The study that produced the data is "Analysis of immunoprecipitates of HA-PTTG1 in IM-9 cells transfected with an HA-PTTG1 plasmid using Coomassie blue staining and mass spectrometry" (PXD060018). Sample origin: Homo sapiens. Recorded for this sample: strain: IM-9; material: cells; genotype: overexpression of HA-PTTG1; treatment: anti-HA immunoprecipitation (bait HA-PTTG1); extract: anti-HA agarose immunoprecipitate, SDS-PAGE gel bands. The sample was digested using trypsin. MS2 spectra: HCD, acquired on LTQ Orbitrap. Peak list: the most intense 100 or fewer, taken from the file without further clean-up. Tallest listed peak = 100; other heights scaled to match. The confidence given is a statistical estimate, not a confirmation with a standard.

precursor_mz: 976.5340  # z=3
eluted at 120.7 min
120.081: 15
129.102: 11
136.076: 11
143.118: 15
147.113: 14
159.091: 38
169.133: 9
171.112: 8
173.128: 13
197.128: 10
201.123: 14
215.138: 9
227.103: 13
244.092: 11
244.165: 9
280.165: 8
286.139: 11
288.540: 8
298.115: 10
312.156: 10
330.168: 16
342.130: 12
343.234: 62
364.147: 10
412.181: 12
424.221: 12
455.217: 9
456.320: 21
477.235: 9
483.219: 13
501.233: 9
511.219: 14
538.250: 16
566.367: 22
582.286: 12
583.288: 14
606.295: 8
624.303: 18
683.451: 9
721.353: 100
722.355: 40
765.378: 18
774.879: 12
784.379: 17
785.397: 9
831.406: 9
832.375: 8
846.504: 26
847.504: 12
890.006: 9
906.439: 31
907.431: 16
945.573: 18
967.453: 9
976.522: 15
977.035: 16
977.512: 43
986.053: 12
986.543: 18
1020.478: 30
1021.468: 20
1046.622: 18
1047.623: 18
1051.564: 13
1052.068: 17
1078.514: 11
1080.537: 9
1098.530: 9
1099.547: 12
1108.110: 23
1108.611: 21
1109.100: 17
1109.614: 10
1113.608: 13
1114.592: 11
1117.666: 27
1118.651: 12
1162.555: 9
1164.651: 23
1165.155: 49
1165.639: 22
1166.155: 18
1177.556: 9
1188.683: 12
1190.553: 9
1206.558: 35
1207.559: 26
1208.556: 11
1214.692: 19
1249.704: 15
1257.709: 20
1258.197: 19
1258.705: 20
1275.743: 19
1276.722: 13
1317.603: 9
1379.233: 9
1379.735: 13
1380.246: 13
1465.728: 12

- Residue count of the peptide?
  27 amino acid residues.

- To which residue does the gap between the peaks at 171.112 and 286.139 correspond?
  The gap amounts to 115.027; the matching residue is aspartate (D) at residue mass 115.027.

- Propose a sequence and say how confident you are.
  AVDQSVLLMRPEAELSAATVYNLLPVK, almost certain

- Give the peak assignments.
  129.102: y_1-H2O, 136.076: immonium Y, 143.118: a_2, 147.113: y_1, 171.112: b_2, 286.139: b_3, 312.156: internal-ELS-H2O, 330.168: internal-ELS, 343.234: y_3, 456.320: y_4, 483.219: b_5-H2O, 501.233: b_5, 582.286: b_6-H2O, 683.451: y_6, 846.504: y_7, 847.504: y_7 13C, 945.573: y_8, 986.053: y_18++, 1046.622: y_9, 1047.623: y_9 13C, 1051.564: y_19++, 1052.068: y_19++ 13C, 1108.110: y_20++, 1108.611: y_20++ 13C, 1113.608: b_10, 1117.666: y_10, 1164.651: y_21++, 1165.155: y_21++ 13C, 1188.683: y_11, 1257.709: y_23++, 1275.743: y_12, 1379.233: y_25++, 1379.735: y_25++ 13C, 1380.246: y_25++ 13C2

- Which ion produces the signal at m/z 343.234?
  For m/z 343.234, the assignment is y_3: the last 3 residues (PVK), charge 1+.

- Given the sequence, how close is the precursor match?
  Since the calculated m/z is 976.5352, the error works out to -1.2 ppm.

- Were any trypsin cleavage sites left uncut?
  None present.

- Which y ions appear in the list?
  y1, y3, y4, y6, y7, y8, y9, y10, y11, y12, y18, y19, y20, y21, y23 and y25.